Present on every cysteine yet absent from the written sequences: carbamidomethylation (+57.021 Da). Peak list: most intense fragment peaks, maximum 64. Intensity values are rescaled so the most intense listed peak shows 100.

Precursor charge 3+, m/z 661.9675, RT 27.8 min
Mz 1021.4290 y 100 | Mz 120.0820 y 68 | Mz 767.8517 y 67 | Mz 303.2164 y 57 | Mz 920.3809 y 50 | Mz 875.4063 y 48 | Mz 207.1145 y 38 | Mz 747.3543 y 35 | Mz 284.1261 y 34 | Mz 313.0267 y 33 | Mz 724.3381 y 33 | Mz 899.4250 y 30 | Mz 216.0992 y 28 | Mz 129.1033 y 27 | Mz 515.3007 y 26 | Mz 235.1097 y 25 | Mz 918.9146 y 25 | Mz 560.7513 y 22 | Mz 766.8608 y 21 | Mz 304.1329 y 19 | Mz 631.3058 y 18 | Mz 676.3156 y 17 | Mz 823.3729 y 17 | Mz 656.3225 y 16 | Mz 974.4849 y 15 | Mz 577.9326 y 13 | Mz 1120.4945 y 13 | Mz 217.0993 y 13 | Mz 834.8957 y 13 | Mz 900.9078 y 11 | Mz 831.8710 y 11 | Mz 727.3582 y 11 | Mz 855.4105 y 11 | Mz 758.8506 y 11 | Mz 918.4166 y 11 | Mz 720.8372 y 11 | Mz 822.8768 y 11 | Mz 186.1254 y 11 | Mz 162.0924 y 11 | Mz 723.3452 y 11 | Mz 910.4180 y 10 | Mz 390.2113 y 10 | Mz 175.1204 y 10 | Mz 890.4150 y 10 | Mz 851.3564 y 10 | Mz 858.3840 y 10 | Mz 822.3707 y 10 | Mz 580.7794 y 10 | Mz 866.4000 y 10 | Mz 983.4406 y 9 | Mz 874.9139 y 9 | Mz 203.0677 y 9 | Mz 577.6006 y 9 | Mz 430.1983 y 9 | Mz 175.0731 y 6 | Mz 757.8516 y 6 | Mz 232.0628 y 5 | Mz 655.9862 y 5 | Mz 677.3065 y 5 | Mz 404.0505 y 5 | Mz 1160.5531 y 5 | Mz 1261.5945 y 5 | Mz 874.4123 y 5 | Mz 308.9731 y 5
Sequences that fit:
- FSSQSGETGEVQ[Deamidated]ACPDKR | 0.99
Elemental formula: C80H126N24O33S
Theoretical neutral mass: 1982.8640 Da
Mass error: +8.4 ppm
Intensity explained: 48%
Bond coverage: 12 of 17
Stretches of unproven order: G6-E7, G9-E10, Q12-C14, P15-D16
Fragment ions:
* 120.0820 = immonium F
* 767.8517 = y14(2+)
* 303.2164 = y2
* 875.4063 = y7
* 207.1145 = a2
* 724.3381 = y13(2+)
* 216.0992 = internal SQ
* 515.3007 = y4
* 235.1097 = b2
* 918.9146 = y17(2+)
* 304.1329 = b3-H2O
* 631.3058 = y11(2+)
* 823.3729 = y15-NH3(2+)
* 974.4849 = y8
* 217.0993 = b2-H2O
* 831.8710 = y15(2+)
* 758.8506 = y14-H2O(2+)
* 822.8768 = y15-H2O(2+)
* 175.1204 = y1
* 858.3840 = y7-NH3
* 580.7794 = y10(2+)
* 866.4000 = y16-H2O(2+)
* 175.0731 = internal SS
* 1160.5531 = y10
* 1261.5945 = y11

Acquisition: The specimen is from Homo sapiens. The digestion used trypsin. Note that fragmentation was by HCD.